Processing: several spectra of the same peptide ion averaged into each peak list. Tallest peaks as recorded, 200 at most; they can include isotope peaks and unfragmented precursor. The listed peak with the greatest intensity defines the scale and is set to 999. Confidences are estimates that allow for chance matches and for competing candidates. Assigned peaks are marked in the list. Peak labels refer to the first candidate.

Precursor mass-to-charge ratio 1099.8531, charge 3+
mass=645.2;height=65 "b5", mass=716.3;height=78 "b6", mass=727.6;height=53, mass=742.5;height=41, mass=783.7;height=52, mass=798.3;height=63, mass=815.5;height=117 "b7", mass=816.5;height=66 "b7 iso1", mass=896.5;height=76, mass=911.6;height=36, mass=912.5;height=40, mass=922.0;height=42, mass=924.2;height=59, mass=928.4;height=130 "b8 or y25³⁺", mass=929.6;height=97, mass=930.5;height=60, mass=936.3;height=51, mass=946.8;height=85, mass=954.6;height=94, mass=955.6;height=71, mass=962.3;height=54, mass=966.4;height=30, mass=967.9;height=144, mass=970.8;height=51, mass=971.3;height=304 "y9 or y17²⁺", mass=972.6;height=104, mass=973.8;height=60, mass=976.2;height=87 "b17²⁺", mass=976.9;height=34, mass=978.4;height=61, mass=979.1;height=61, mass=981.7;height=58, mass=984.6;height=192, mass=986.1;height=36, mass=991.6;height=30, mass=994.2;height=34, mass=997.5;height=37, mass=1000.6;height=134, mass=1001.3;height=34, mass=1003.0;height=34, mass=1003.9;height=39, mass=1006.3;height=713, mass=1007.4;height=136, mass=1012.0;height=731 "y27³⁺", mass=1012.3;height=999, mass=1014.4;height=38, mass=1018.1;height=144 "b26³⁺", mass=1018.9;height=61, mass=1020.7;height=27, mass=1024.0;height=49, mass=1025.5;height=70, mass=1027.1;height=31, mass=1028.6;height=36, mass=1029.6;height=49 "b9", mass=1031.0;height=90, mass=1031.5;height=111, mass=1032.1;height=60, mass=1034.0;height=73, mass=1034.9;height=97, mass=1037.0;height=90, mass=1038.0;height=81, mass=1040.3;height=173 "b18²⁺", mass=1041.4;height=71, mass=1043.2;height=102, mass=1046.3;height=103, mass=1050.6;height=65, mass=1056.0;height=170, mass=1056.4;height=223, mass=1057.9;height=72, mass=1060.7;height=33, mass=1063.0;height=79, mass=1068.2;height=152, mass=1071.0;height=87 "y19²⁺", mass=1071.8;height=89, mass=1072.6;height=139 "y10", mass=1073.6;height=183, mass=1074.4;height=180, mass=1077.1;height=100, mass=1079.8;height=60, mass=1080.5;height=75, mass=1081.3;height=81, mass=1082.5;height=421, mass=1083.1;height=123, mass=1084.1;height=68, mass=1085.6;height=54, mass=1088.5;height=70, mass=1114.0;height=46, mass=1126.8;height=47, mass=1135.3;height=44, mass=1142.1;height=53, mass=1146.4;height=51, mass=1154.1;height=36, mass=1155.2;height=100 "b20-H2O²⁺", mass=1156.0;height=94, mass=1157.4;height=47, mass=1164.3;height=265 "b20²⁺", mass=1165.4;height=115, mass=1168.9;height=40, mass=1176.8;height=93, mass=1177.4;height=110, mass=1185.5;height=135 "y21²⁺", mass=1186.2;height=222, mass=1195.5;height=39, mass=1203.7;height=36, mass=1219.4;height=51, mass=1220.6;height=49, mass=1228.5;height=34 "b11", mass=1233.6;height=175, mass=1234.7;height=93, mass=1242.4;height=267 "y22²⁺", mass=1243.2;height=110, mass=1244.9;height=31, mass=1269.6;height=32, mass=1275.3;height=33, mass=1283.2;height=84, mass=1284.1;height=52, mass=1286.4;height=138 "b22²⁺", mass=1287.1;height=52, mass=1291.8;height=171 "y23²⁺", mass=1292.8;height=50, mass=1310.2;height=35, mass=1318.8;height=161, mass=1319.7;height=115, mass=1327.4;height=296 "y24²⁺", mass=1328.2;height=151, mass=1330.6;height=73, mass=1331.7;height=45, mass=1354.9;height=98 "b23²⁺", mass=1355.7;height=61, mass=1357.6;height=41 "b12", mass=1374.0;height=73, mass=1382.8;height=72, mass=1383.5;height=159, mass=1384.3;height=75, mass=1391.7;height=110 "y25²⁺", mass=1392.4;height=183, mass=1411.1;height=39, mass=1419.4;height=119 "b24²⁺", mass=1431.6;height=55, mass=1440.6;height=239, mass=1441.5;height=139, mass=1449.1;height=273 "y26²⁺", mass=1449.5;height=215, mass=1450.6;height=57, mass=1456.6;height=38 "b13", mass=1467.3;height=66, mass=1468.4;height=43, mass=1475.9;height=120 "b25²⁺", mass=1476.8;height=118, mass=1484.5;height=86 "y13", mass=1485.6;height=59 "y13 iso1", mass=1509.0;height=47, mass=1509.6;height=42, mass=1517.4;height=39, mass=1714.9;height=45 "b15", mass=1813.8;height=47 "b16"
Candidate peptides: {"YTHNEAVITQAEVEEVHQFTPFHEITGGN": "high"}
Modified residues: none; Elemental formula: C146H213N39O49; Calculated mass: 3296.5374 Da; Backbone bonds with an ion: 23 of 28; Protein: Vitellogenin-1 (VTG1, P87498); Protein's organism: Gallus gallus

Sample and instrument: Source organism: Gallus gallus. Fragmentation technique: CID. Fragment tolerance: 0.5 m/z.